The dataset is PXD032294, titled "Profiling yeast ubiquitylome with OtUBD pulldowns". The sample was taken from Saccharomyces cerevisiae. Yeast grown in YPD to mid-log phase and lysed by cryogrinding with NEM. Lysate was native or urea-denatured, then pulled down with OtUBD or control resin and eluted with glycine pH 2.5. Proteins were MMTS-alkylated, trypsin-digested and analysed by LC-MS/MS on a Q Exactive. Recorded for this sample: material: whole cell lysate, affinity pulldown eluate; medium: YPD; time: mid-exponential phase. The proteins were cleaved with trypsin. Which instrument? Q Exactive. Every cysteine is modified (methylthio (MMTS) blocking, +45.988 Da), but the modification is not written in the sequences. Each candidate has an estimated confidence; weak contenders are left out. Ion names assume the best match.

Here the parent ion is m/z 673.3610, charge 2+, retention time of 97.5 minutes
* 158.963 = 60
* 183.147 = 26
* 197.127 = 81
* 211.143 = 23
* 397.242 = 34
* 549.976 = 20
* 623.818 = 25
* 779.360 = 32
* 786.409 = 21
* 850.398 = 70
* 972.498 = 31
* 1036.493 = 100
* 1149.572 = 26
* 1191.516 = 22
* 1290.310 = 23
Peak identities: 183.15 = internal PL-CO, 197.13 = b2, 211.14 = internal PL, 397.24 = b4, 623.82 = y11++, 779.36 = y6, 850.40 = y7, 972.50 = y9-CH4SO, 1036.49 = y9, 1149.57 = y10
Match: VPLSVATELM[+15.9949]NR
ID confidence: high, 99%
Modified residues: oxidation on M10
Calculated monoisotopic mass: 1344.7071 Da
Mass error: +0.2 ppm
Cleavages seen: 6 of 11
Protein: Signal recognition particle subunit SRP72 (SRP72, P38688)
Protein's organism: Saccharomyces cerevisiae
Measured neutral mass: 1344.707 Da
Order not shown by the fragments: T7-R12